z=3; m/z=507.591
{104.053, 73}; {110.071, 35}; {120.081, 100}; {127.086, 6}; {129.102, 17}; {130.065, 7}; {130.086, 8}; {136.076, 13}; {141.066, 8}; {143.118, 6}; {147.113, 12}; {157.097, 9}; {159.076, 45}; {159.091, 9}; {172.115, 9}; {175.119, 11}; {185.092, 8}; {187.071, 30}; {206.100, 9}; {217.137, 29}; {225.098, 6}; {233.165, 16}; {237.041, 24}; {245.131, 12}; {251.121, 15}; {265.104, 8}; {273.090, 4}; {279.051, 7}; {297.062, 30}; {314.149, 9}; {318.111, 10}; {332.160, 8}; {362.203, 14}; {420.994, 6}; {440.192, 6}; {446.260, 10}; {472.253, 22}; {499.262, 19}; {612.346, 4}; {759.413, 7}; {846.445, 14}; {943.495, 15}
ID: DAMLFPSFIHSQK, firm, 99%
PTMs: none
Calculated mass: 1519.7493 Da
Share of listed intensity explained: 71%
Cleavages seen: 9 of 12
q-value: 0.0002
From protein: Catalase (Cat, P04762)
Species: Rattus norvegicus
Measured neutral mass: 1519.751 Da
Assigned peaks:
  147.113 y1
  362.203 y3
  499.262 y4
  612.346 y5
  759.413 y6
  846.445 y7
  943.495 y8
  472.253 y8(2+)
  187.071 b2
  318.111 b3
  129.102 y1-H2O
  130.086 y1-NH3
  159.076 a2
  157.097 int. PS-CO
  185.092 int. PS
  217.137 int. ML-CO
  225.098 int. HS
  245.131 int. ML
  314.149 int. FPS-H2O
  332.160 int. FPS
  104.053 M immonium
  110.071 H immonium
  120.081 F immonium

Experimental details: The sample comes from Rattus norvegicus. Sample details: method: nanoLC-MS/MS, data-dependent acquisition, label-free. Protein digestion was performed with trypsin.